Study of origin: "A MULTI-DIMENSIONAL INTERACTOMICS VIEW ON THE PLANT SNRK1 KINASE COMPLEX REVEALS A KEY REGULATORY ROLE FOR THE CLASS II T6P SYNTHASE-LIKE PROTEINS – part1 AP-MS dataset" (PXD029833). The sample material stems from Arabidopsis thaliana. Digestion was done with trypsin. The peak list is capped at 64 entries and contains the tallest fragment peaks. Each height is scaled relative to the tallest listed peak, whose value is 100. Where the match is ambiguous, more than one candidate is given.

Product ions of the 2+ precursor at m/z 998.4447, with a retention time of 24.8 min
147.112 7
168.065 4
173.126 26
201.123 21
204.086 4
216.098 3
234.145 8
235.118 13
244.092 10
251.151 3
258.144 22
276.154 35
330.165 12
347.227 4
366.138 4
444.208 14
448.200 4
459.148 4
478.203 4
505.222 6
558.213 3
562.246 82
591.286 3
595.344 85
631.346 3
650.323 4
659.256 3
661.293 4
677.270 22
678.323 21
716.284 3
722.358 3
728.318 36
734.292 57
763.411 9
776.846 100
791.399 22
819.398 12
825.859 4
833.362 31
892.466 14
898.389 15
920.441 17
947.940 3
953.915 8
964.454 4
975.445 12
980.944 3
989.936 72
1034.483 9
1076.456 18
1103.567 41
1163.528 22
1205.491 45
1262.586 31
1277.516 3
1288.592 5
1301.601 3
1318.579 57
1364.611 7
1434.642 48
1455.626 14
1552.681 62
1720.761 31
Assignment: TVENPHLENEVGN[+0.9840]GGGDEK
Reliability: 99%
Mods: deamidation on N13; Intensity explained: 79%; Bond coverage: 16 of 18; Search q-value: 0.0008; Precursor neutral mass: 1994.875 Da
Peak labels: {"147.112": "y1", "276.154": "y2", "448.200": "y4", "505.222": "y5", "562.246": "y6", "677.270": "y7", "734.292": "y8", "833.362": "y9", "1076.456": "y11", "1205.491": "y12", "1318.579": "y13", "1455.626": "y14", "728.318": "y14++", "1552.681": "y15", "776.846": "y15++", "898.389": "y17++", "201.123": "b2", "330.165": "b3", "444.208": "b4", "678.323": "b6", "791.399": "b7", "920.441": "b8", "1034.483": "b9", "1163.528": "b10", "1262.586": "b11", "1434.642": "b13", "258.144": "y2-H2O", "659.256": "y7-H2O", "716.284": "y8-H2O", "661.293": "b6-NH3", "1301.601": "b12-H2O", "173.126": "a2", "650.323": "a6", "763.411": "a7", "989.936": "p-NH3++", "216.098": "internal EN-CO", "235.118": "internal PH", "244.092": "internal EN", "251.151": "internal HL", "478.203": "internal ENPH", "591.286": "internal PHLEN"}